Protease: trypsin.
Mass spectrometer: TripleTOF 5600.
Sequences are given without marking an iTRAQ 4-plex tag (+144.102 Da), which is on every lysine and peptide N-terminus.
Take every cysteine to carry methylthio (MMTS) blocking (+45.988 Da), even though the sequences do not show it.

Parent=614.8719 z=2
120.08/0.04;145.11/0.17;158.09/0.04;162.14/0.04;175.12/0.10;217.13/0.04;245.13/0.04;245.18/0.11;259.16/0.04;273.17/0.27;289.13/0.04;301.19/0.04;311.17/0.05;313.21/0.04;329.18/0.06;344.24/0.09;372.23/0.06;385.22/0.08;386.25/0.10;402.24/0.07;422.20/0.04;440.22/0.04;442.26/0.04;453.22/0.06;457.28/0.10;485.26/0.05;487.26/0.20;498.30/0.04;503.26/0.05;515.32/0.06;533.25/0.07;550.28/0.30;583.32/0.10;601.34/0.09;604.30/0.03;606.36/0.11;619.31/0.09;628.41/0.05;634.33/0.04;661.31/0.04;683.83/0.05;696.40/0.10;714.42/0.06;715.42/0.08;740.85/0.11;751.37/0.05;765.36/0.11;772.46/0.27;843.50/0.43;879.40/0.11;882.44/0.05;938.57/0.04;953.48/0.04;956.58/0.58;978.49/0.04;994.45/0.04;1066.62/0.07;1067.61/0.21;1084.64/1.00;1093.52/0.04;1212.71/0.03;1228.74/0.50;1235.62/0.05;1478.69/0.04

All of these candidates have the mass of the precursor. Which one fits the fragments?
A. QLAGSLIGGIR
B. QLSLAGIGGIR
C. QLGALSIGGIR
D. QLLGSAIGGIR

A (QLAGSLIGGIR).

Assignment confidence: 0.99
Peak identities: 956.58: y10, 1228.74: parent, 843.50: y9, 273.17: b1, 772.46: y8, 245.18: a1, 606.36: parent-NH3²⁺, 175.12: y1, 696.40: b6-H2O, 386.25: b2, 583.32: b5-H2O, 457.28: b3, 601.34: b5, 385.22: y4-NH3, 402.24: y4, 714.42: b6, 515.32: y5, 628.41: y6, 498.30: y5-NH3, 158.09: y1-NH3, 938.57: y10-H2O